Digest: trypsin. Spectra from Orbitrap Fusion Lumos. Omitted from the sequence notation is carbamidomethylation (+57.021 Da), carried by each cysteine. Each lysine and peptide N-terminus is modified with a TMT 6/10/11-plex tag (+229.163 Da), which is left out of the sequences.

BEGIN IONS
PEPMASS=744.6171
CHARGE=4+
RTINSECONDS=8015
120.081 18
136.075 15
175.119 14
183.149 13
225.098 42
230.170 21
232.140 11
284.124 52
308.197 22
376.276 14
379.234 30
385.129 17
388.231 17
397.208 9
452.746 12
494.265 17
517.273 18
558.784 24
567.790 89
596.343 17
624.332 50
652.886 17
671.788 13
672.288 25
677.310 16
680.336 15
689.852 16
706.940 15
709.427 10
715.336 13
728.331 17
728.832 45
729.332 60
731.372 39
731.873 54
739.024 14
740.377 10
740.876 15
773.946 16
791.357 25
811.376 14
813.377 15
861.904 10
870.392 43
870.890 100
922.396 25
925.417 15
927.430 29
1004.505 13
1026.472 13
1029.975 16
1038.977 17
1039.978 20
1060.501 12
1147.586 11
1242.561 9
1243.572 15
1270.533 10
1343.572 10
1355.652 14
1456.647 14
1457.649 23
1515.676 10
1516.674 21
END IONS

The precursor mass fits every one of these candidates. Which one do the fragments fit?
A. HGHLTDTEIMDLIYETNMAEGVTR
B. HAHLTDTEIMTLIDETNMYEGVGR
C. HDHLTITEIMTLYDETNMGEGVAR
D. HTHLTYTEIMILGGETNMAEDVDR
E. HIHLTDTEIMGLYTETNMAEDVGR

B. Tally of matched b and y ions: 2 for A, 14 for B, 1 for C, 1 for D and 2 for E.

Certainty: 99%
Peak annotations: 175.12 y1+, 232.14 y2+, 388.23 y4+, 517.27 y5+, 680.34 y6+, 811.38 y7+, 925.42 y8+, 1026.47 y9+, 1270.53 y11+, 452.75 b6++, 567.79 b8++, 624.33 b9++, 689.85 b10++, 740.38 b11++, 494.27 b7-H2O++, 558.78 b8-H2O++, 731.37 b11-H2O++, 136.08 Y immonium, 230.17 whole tag, 731.87 b11-H2O++ isotope, 740.88 b11++ isotope